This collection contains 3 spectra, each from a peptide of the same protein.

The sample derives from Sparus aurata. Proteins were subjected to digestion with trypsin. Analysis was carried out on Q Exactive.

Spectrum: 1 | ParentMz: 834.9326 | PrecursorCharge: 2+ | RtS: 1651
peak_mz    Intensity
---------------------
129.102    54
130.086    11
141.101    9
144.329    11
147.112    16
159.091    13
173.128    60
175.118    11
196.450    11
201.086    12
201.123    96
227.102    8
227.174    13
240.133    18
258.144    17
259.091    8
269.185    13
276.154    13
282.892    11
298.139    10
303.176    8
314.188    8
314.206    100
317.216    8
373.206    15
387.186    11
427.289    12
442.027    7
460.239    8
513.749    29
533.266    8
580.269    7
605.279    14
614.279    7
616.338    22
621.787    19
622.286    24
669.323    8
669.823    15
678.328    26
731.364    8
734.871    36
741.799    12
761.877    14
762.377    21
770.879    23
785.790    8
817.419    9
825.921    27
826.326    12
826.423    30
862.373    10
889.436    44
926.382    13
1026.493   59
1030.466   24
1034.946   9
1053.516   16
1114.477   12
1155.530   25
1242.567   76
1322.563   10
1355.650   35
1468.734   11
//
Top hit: SIIISEHGTDRSPEK [confident]
Peak labels:
y1-H2O: 129.102
y1-NH3: 130.086
y1: 147.112
a2: 173.128
b2: 201.123
int PE: 227.102
int II: 227.174
y2-H2O: 258.144
y2: 276.154
b3: 314.206
y3: 373.206
b4: 427.289
y4: 460.239
y9(2+): 513.749
y5: 616.338
y11(2+): 621.787
y11(2+) isotope: 622.286
y12-H2O(2+): 669.323
y12(2+): 678.328
y6: 731.364
y13(2+): 734.871
b14(2+): 761.877
b14(2+) isotope: 762.377
precursor-H2O(2+): 825.921
precursor-H2O(2+) isotope: 826.423
y8: 889.436
y9: 1026.493
b10: 1053.516
y10: 1155.530
y11: 1242.567
y12: 1355.650
y13: 1468.734

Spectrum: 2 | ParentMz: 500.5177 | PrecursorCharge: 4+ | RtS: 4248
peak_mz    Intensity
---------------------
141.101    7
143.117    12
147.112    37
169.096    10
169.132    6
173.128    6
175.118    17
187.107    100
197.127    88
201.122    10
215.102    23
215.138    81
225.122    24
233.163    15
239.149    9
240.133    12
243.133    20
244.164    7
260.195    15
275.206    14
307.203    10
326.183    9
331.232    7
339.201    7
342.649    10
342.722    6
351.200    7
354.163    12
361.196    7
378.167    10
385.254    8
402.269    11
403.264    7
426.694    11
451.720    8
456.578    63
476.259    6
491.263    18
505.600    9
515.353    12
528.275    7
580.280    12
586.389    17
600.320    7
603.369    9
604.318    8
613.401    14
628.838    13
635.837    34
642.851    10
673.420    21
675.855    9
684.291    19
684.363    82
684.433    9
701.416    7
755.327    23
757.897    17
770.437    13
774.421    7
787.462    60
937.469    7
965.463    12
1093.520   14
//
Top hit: EIEIFPAERDDAPIQKK [confident]
Peak labels:
y1: 147.112
a2: 215.138
b2-H2O: 225.122
b2: 243.133
y2: 275.206
y5(2+): 307.203
int PIQ: 339.201
y6(2+): 342.722
b3-H2O: 354.163
y3-H2O: 385.254
y3: 403.264
y12(3+): 456.578
y13(3+): 505.600
y10(2+): 600.320
y5: 613.401
y11(2+): 635.837
y12-NH3(2+): 675.855
int PAERDD: 684.291
y12(2+): 684.363
y6: 684.433
y13(2+): 757.897

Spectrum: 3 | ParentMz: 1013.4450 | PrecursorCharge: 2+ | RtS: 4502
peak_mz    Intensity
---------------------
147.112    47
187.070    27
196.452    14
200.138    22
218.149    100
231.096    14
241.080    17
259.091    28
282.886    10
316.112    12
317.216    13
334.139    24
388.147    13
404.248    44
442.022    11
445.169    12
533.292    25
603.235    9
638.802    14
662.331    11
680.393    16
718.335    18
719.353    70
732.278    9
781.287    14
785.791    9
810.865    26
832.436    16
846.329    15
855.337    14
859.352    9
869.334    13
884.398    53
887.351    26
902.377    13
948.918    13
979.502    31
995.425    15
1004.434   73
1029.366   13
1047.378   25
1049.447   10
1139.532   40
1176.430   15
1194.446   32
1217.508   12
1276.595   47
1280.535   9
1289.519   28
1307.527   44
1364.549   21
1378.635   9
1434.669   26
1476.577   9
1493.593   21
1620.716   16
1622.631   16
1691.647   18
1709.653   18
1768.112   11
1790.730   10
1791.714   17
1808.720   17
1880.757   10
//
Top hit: EEFGEGTHC(+57.02)FIGEESVAK [confident]
Peak labels:
y1: 147.112
int GE: 187.070
y2-H2O: 200.138
y2: 218.149
a2: 231.096
b2-H2O: 241.080
b2: 259.091
int GEE: 316.112
y3: 317.216
int EFG: 334.139
b3-H2O: 388.147
y4: 404.248
b4-H2O: 445.169
y5: 533.292
y11(2+): 638.802
y6: 662.331
y7: 719.353
b7-H2O: 732.278
y15(2+): 810.865
y8: 832.436
b15-H2O(2+): 846.329
b15(2+): 855.337
a8: 859.352
b8-H2O: 869.334
y16(2+): 884.398
b8: 887.351
y17(2+): 948.918
y9: 979.502
precursor-H2O(2+): 1004.434
b9-H2O: 1029.366
b9: 1047.378
y10: 1139.532
b10-H2O: 1176.430
b10: 1194.446
y11: 1276.595
b11-H2O: 1289.519
b11: 1307.527
b12: 1364.549
y13: 1434.669
b13: 1493.593
y15: 1620.716
b14: 1622.631
b15-H2O: 1691.647
b15: 1709.653
b16-H2O: 1790.730
b16: 1808.720

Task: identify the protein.
Inositol-1-monophosphatase (LOC115570187, A0A671WEN1).

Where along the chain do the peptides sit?
EEFGEGTHCFIGEESVAK (61-78), SIIISEHGTDRSPEK (160-174), EIEIFPAERDDAPIQKK (301-317).

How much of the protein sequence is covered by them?
They account for 50 of the protein's 317 residues (16%).